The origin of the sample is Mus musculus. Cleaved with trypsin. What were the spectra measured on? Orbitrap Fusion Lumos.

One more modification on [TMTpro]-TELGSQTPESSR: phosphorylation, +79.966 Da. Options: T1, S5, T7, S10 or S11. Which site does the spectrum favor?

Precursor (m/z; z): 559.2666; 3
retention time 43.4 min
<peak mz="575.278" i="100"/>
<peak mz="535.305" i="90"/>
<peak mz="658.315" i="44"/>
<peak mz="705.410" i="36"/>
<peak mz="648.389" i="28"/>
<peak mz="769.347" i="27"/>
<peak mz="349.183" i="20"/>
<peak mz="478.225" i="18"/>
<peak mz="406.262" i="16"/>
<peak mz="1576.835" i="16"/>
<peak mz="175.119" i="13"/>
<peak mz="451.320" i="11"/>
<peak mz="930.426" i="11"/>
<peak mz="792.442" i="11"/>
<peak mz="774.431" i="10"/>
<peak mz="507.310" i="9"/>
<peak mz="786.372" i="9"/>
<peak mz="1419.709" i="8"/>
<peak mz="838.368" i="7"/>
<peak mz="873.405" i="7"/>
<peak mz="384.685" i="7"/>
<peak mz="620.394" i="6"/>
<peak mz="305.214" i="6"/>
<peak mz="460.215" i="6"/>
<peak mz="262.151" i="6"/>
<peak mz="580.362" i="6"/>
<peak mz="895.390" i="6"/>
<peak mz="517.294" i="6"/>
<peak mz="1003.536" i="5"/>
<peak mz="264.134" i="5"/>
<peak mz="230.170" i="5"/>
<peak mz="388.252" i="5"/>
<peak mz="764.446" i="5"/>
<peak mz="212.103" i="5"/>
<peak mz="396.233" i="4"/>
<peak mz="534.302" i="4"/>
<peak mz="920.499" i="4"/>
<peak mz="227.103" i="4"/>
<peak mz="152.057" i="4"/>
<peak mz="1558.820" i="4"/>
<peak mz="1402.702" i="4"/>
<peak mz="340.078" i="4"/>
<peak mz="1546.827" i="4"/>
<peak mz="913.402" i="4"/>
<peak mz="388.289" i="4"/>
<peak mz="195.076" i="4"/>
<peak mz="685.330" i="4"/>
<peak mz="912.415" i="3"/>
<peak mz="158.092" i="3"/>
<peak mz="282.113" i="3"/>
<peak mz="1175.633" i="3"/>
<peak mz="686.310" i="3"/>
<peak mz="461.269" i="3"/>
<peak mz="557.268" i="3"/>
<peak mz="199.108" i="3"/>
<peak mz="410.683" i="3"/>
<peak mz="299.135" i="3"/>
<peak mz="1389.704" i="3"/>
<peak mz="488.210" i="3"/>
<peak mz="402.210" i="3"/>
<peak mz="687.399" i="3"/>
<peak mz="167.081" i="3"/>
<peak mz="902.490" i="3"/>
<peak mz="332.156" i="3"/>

The fragment evidence, b5 at 792.442 and b6 at 920.499, agrees with T7 but not with S5. Looking at y3 at 349.183, y4 at 478.225 and y5 at 575.278, the match is with T7, not with S10. y3 at 349.183, y4 at 478.225 and y5 at 575.278 can be matched with the modification on T7, but not with it on S11. The site of modification is T7; the peptide is [TMTpro]-TELGSQT[Phospho]PESSR.

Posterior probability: 99%
Identified fragments: 175.12 is y1, 262.15 is y2, 349.18 is y3, 478.23 is y4, 575.28 is y5, 406.26 is b1, 535.31 is b2, 648.39 is b3, 705.41 is b4, 792.44 is b5, 920.50 is b6, 158.09 is y1-NH3, 332.16 is y3-NH3, 460.22 is y4-H2O, 557.27 is y5-H2O, 658.32 is y6-H3PO4, 786.37 is y7-H3PO4, 873.41 is y8-H3PO4, 930.43 is y9-H3PO4, 517.29 is b2-H2O, 687.40 is b4-H2O, 774.43 is b5-H2O, 902.49 is b6-H2O, 1003.54 is b7-H3PO4, 507.31 is a2, 620.39 is a3, 764.45 is a5, 199.11 is PE-CO internal, 227.10 is PE internal, 305.21 is cleaved tag